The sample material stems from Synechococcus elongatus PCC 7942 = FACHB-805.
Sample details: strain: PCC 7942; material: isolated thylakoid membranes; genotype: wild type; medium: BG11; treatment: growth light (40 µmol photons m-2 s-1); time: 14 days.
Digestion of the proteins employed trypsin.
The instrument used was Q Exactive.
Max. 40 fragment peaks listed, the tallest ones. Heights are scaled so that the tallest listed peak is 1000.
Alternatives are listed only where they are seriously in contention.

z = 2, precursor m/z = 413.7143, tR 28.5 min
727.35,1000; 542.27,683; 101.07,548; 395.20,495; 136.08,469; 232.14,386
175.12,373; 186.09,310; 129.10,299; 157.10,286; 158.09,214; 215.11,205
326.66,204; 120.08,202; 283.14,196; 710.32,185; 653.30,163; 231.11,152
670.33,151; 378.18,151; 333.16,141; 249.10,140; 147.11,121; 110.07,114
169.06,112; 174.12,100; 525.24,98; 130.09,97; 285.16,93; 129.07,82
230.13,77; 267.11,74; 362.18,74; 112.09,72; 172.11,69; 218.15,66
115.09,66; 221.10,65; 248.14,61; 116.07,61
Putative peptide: VGQFYGR
Match confidence: 99%
Alternative assignments: none close
Modifications: none
Formula: C38H55N11O10
Monoisotopic mass: 825.4133 Da
Precursor mass error: +0.9 ppm
Measured neutral mass: 825.414 Da
Order taken from the database: none
Ion assignments: {"175.12": "y1", "232.14": "y2", "395.20": "y3", "542.27": "y4", "670.33": "y5", "727.35": "y6", "157.10": "b2", "285.16": "b3", "158.09": "y1-17", "215.11": "y2-17", "378.18": "y3-17", "525.24": "y4-17", "653.30": "y5-17", "710.32": "y6-17", "129.10": "a2", "186.09": "int. GQ", "333.16": "int. GQF", "101.07": "imm. Q", "112.09": "imm. R-17", "120.08": "imm. F", "136.08": "imm. Y"}